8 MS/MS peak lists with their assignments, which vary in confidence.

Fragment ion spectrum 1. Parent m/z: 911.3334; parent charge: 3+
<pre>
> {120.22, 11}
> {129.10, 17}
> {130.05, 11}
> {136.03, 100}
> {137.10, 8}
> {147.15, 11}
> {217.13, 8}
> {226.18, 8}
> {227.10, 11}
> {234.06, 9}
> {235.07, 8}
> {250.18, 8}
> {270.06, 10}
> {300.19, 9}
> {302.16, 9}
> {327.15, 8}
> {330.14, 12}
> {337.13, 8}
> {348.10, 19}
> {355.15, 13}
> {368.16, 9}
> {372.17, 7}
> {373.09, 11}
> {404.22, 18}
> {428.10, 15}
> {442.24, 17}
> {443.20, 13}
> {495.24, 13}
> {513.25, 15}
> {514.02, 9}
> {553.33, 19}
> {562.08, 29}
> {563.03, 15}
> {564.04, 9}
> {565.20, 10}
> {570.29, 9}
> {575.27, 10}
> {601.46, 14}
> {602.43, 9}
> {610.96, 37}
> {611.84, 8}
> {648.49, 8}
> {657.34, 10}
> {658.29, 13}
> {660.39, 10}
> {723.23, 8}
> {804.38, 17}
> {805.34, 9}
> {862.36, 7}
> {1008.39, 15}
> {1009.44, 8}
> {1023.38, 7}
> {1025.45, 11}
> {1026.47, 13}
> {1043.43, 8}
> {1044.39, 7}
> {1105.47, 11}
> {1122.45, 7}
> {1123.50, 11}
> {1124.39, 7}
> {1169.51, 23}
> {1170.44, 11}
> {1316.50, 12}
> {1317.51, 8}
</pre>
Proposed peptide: KPGDGDSFYSDFPPGGS[Phospho]TNS[Phospho]AS[Phospho]SSK 15% or KPGDGDSFYSDFPPGGS[Phospho]TNS[Phospho]ASS[Phospho]SK 10% or KPGDGDSFYSDFPPGGST[Phospho]NS[Phospho]AS[Phospho]SSK 10% or KPGDGDSFYSDFPPGGS[Phospho]T[Phospho]NSAS[Phospho]SSK 10% or something else 55%
Positional isomers that this scan does not fully resolve.
Assigned peaks (first sequence):
<pre>
> {120.22, 11} <imm. F>
> {129.10, 17} <y1-H2O>
> {130.05, 11} <none>
> {136.03, 100} <imm. Y>
> {137.10, 8} <none>
> {147.15, 11} <y1>
> {217.13, 8} <y2-NH3>
> {226.18, 8} <b2>
> {227.10, 11} <none>
> {234.06, 9} <y2>
> {235.07, 8} <none>
> {250.18, 8} <none>
> {270.06, 10} <none>
> {300.19, 9} <none>
> {302.16, 9} <none>
> {327.15, 8} <none>
> {330.14, 12} <none>
> {337.13, 8} <none>
> {348.10, 19} <none>
> {355.15, 13} <none>
> {368.16, 9} <none>
> {372.17, 7} <none>
> {373.09, 11} <none>
> {404.22, 18} <none>
> {428.10, 15} <none>
> {442.24, 17} <none>
> {443.20, 13} <none>
> {495.24, 13} <none>
> {513.25, 15} <none>
> {514.02, 9} <none>
> {553.33, 19} <b6-NH3>
> {562.08, 29} <none>
> {563.03, 15} <none>
> {564.04, 9} <none>
> {565.20, 10} <none>
> {570.29, 9} <b6>
> {575.27, 10} <none>
> {601.46, 14} <none>
> {602.43, 9} <none>
> {610.96, 37} <none>
> {611.84, 8} <none>
> {648.49, 8} <none>
> {657.34, 10} <b7>
> {658.29, 13} <none>
> {660.39, 10} <y12 2+>
> {723.23, 8} <none>
> {804.38, 17} <b8>
> {805.34, 9} <b8 M+1>
> {862.36, 7} <none>
> {1008.39, 15} <none>
> {1009.44, 8} <none>
> {1023.38, 7} <none>
> {1025.45, 11} <none>
> {1026.47, 13} <a10>
> {1043.43, 8} <none>
> {1044.39, 7} <none>
> {1105.47, 11} <none>
> {1122.45, 7} <none>
> {1123.50, 11} <none>
> {1124.39, 7} <none>
> {1169.51, 23} <b11>
> {1170.44, 11} <b11 M+1>
> {1316.50, 12} <b12>
> {1317.51, 8} <b12 M+1>
</pre>

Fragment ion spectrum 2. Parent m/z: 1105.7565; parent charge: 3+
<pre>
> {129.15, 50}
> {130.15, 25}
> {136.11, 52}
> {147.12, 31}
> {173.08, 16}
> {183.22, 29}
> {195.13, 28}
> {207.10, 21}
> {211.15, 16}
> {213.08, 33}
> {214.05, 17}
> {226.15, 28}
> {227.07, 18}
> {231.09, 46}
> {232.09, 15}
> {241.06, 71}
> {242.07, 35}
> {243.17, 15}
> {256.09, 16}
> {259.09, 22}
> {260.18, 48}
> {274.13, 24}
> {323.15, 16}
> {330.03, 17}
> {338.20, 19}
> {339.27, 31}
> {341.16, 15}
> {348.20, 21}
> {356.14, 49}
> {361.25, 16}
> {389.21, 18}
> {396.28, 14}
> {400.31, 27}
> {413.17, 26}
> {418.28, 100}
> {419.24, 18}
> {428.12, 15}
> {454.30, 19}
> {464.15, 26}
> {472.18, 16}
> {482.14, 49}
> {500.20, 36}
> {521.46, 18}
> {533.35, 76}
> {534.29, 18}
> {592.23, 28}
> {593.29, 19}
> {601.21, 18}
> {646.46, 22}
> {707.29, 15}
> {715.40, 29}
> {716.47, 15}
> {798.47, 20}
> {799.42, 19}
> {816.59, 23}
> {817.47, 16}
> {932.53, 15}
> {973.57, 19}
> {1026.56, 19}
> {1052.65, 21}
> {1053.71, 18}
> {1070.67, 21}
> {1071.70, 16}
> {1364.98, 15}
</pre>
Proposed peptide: unidentified

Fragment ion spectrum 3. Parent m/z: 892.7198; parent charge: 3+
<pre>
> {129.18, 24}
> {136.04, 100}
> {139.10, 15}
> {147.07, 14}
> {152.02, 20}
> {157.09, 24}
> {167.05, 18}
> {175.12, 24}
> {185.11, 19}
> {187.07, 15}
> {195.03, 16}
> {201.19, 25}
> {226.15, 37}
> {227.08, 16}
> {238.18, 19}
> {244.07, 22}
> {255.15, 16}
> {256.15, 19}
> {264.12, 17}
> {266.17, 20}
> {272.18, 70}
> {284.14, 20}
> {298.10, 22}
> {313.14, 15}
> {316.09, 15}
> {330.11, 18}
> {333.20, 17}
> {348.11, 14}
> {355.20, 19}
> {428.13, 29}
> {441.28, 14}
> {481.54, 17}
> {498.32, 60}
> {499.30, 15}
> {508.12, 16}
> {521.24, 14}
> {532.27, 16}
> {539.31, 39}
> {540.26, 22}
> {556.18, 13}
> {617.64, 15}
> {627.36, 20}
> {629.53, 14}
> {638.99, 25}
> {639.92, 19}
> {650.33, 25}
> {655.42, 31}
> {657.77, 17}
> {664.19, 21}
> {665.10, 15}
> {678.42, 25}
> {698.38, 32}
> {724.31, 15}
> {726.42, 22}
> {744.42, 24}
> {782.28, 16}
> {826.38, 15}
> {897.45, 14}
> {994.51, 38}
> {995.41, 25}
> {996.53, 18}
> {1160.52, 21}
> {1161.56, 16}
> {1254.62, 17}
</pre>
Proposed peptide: not identified

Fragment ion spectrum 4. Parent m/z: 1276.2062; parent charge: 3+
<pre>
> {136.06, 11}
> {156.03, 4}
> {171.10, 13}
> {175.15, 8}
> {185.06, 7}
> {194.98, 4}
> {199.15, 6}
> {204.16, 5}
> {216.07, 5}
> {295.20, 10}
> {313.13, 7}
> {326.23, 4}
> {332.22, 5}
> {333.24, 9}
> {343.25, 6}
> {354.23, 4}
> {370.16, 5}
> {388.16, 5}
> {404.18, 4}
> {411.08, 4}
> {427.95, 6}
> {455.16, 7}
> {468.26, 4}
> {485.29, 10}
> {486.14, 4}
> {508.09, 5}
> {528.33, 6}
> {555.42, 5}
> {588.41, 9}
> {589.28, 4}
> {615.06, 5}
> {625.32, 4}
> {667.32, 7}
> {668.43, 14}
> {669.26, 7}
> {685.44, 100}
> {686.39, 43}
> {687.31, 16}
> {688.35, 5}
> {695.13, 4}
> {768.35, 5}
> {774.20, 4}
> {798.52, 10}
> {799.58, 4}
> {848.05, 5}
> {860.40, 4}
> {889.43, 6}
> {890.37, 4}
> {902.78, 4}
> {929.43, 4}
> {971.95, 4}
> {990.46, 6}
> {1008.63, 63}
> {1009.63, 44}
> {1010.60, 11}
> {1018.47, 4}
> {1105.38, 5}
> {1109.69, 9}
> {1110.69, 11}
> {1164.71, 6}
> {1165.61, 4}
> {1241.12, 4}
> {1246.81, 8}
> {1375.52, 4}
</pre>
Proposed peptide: not identified

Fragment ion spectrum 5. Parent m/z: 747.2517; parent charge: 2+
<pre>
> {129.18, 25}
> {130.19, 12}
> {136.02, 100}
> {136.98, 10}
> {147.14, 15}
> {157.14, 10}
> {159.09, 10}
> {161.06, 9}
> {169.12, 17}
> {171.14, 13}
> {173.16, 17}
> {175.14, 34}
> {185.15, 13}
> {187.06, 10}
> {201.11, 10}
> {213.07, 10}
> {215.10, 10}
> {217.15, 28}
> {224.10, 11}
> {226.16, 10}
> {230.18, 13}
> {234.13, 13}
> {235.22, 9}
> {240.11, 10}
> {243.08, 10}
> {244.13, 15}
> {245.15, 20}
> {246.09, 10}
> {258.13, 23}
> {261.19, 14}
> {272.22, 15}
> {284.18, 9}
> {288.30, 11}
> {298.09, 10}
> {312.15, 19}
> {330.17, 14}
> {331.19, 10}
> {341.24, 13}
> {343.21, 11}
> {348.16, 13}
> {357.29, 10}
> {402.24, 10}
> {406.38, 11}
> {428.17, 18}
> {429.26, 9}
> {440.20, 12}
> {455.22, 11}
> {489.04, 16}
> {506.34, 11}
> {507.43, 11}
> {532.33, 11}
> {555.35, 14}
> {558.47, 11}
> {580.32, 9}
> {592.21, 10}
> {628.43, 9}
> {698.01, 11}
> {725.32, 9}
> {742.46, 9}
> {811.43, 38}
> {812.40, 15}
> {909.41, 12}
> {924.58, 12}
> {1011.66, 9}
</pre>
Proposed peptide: no confident match

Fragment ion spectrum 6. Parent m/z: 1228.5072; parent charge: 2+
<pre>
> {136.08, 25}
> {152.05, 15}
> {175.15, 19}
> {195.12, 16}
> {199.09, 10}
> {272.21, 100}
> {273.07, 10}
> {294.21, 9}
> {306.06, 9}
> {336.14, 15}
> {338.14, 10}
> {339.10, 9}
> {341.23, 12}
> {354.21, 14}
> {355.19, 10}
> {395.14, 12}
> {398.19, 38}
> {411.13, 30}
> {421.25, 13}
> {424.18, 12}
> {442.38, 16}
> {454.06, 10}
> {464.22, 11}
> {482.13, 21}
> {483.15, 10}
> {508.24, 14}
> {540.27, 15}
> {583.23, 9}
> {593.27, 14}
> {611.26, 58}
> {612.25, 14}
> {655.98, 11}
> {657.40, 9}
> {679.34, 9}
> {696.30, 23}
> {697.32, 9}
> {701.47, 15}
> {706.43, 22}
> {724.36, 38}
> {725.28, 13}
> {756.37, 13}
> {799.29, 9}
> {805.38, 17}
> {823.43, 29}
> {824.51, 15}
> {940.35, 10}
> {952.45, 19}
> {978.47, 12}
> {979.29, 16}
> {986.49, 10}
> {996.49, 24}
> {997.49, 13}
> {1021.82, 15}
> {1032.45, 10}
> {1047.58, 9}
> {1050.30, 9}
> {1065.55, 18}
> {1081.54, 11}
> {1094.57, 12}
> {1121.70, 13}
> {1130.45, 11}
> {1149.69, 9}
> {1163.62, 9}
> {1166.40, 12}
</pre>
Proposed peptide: no confident match

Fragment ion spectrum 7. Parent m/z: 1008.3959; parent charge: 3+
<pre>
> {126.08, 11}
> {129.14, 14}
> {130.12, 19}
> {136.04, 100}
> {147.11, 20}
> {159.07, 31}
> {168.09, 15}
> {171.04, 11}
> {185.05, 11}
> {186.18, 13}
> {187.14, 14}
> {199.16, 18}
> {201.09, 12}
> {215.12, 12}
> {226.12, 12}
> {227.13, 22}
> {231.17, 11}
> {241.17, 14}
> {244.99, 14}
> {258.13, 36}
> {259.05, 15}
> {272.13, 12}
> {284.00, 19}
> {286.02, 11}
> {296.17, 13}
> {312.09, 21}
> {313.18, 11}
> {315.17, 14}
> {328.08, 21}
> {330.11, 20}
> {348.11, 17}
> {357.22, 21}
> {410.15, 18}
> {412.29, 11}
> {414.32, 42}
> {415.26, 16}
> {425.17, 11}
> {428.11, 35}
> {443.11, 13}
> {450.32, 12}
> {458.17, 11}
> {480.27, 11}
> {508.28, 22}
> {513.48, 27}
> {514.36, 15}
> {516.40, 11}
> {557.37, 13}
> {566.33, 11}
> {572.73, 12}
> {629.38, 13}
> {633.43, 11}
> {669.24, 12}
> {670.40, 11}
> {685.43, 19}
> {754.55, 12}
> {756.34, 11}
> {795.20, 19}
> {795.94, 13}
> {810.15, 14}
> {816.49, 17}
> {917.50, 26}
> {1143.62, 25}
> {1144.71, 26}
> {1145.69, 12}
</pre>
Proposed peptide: unknown

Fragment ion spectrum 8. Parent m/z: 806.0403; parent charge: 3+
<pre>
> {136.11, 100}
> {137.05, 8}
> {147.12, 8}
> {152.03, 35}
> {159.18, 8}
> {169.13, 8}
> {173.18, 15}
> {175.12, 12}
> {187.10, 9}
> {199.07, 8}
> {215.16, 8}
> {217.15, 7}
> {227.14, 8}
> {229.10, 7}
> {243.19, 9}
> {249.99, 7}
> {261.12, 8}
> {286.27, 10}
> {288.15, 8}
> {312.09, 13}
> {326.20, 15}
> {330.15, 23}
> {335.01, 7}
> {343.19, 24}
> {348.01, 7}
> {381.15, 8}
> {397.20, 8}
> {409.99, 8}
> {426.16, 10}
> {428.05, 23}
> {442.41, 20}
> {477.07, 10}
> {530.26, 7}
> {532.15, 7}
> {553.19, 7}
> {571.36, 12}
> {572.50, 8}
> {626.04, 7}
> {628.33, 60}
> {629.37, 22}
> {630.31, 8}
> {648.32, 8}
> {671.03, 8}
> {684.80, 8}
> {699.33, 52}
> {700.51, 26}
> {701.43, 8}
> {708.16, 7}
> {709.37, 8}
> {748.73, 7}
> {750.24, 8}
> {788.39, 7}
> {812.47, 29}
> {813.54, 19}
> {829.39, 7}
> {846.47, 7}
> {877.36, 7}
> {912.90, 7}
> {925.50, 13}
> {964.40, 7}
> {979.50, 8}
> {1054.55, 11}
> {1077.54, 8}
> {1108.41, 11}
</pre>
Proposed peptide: TALPT[Phospho]S[Phospho]GSSTGELELLAGEVPAR 25% or TALPTSGS[Phospho]S[Phospho]TGELELLAGEVPAR 15% or TALPT[Phospho]SGSS[Phospho]TGELELLAGEVPAR 10% or TALPTS[Phospho]GSS[Phospho]TGELELLAGEVPAR 10% or something else 40%
Positional isomers that this scan does not fully resolve.
Assigned peaks (first sequence):
<pre>
> {136.11, 100} <none>
> {137.05, 8} <none>
> {147.12, 8} <none>
> {152.03, 35} <none>
> {159.18, 8} <none>
> {169.13, 8} <none>
> {173.18, 15} <b2>
> {175.12, 12} <y1>
> {187.10, 9} <none>
> {199.07, 8} <none>
> {215.16, 8} <none>
> {217.15, 7} <none>
> {227.14, 8} <none>
> {229.10, 7} <y2-NH3>
> {243.19, 9} <none>
> {249.99, 7} <none>
> {261.12, 8} <none>
> {286.27, 10} <b3 or y5 2+>
> {288.15, 8} <none>
> {312.09, 13} <none>
> {326.20, 15} <y3-NH3>
> {330.15, 23} <none>
> {335.01, 7} <none>
> {343.19, 24} <y3>
> {348.01, 7} <none>
> {381.15, 8} <none>
> {397.20, 8} <none>
> {409.99, 8} <none>
> {426.16, 10} <none>
> {428.05, 23} <none>
> {442.41, 20} <y4>
> {477.07, 10} <none>
> {530.26, 7} <none>
> {532.15, 7} <none>
> {553.19, 7} <none>
> {571.36, 12} <y5>
> {572.50, 8} <none>
> {626.04, 7} <none>
> {628.33, 60} <y6>
> {629.37, 22} <y6 M+1>
> {630.31, 8} <none>
> {648.32, 8} <none>
> {671.03, 8} <none>
> {684.80, 8} <none>
> {699.33, 52} <y7>
> {700.51, 26} <y7 M+1>
> {701.43, 8} <none>
> {708.16, 7} <none>
> {709.37, 8} <none>
> {748.73, 7} <none>
> {750.24, 8} <none>
> {788.39, 7} <b7>
> {812.47, 29} <y8>
> {813.54, 19} <y8 M+1>
> {829.39, 7} <none>
> {846.47, 7} <none>
> {877.36, 7} <none>
> {912.90, 7} <none>
> {925.50, 13} <y9>
> {964.40, 7} <none>
> {979.50, 8} <none>
> {1054.55, 11} <y10>
> {1077.54, 8} <none>
> {1108.41, 11} <none>
</pre>

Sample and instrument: The sample is from Mus musculus. MS instrument: Orbitrap Fusion Lumos. Fragment tolerance: 0.5 m/z.